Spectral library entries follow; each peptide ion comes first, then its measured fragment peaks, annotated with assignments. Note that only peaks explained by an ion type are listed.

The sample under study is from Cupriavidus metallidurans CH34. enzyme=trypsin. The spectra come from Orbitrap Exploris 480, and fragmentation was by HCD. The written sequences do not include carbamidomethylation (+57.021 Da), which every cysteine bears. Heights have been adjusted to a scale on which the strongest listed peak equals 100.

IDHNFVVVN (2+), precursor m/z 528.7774
110.071 20 H immonium
133.061 100 y1
201.124 26 a2
232.129 18 y2
480.223 17 b4
627.287 40 b5
726.352 37 b6
825.423 16 b7
How sure: very strong, 99%

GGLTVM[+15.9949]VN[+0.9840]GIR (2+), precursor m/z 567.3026
175.119 62 y1
200.139 19 a3
228.134 38 b3
272.161 30 int. GLT
311.171 46 b4-H2O
329.180 27 b4
345.225 100 y3
460.251 88 y4
559.321 68 y5
642.357 85 y6-CH4SO
706.354 100 y6
741.428 64 y7-CH4SO
805.426 50 y7
842.473 49 y8-CH4SO
906.470 34 y8
How sure: very strong, 99%

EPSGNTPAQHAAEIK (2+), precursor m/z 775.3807
199.107 13 a2
209.091 17 b2-H2O
216.097 10 int. NT
259.103 25 int. SGN
260.197 30 y2
296.124 11 b3-H2O
297.156 7 int. PAQ
360.151 7 int. SGNT
371.229 10 y3-H2O
389.242 7 y3
409.184 7 int. HAAE
434.214 7 int. PAQH
460.275 14 y4
467.186 18 b5-H2O
482.764 15 y9^2
531.313 17 y5
568.236 40 b6-H2O
576.291 11 int. PAQHAA
668.373 25 y6
766.378 14 precursor-H2O^2
796.427 10 y7
867.467 11 y8
964.519 100 y9
1065.569 22 y10
1236.621 8 y12
1272.559 16 b13-H2O
1323.665 14 y13
How sure: very strong, 99%

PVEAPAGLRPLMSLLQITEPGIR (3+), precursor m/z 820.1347
169.097 4 int. AP
169.133 100 a2
175.119 11 y1
197.128 51 b2
201.123 6 int. SL
229.118 5 int. VE
300.155 4 int. VEA
326.171 37 b3
397.207 18 b4
425.251 11 y4-NH3
442.277 37 y4
571.324 4 y5
672.368 18 y6
785.452 14 y7
913.510 17 y8
983.068 5 y18^2
1023.089 8 y19-NH3^2
1026.593 8 y9
1031.599 79 y19^2
1067.122 27 y20^2
1123.124 8 y21-NH3^2
1131.642 56 y21^2
1181.170 15 y22^2
1567.890 9 y14
How sure: very strong, 99%